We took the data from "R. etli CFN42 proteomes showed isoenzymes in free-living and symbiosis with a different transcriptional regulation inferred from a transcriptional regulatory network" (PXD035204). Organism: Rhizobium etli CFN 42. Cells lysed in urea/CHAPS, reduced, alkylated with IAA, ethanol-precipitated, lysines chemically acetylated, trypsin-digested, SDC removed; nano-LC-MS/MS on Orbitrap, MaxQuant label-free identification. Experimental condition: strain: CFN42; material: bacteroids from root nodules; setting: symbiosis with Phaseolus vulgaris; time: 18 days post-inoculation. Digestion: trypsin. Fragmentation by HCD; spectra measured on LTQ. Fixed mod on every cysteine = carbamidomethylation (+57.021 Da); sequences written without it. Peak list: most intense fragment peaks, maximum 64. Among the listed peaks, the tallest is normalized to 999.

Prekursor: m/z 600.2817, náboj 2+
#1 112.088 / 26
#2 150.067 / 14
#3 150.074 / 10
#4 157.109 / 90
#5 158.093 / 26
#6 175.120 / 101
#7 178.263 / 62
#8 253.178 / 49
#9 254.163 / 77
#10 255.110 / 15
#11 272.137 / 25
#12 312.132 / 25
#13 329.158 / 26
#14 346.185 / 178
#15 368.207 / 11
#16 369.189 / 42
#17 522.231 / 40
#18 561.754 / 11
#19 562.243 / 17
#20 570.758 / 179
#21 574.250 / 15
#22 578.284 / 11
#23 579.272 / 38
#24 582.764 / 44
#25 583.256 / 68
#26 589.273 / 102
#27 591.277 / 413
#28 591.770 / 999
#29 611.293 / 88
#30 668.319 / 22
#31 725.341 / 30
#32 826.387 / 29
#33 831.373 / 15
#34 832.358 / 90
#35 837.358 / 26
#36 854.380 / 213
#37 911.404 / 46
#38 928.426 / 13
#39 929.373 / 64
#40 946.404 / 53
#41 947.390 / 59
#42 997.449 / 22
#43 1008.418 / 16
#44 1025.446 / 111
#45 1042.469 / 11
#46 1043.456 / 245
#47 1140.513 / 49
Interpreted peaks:
- 112.09: imm(R-NH3)
- 157.11: y1-H2O
- 158.09: y1-NH3
- 175.12: y1
- 254.16: b2
- 272.14: y2-NH3
- 329.16: y3-NH3
- 346.19: y3
- 368.21: b3
- 522.23: y11^2
- 589.27: y6
- 591.28: parent-H2O^2
- 591.77: parent-NH3^2
- 611.29: b6
- 668.32: b7
- 725.34: b8
- 826.39: a9
- 832.36: y9
- 837.36: b9-NH3
- 854.38: b9
- 911.40: b10
- 929.37: y10-NH3
- 946.40: y10
- 997.45: a11
- 1008.42: b11-NH3
- 1025.45: b11
- 1043.46: y11
Best candidate: RPNGGEGGEGNR [99%]
Mods: none | Explained intensity: 81% | Bonds covered: 9 of 11 | Protein: ATP-dependent DNA helicase protein (mgpS, Q2K320) | Protein's organism: Rhizobium etli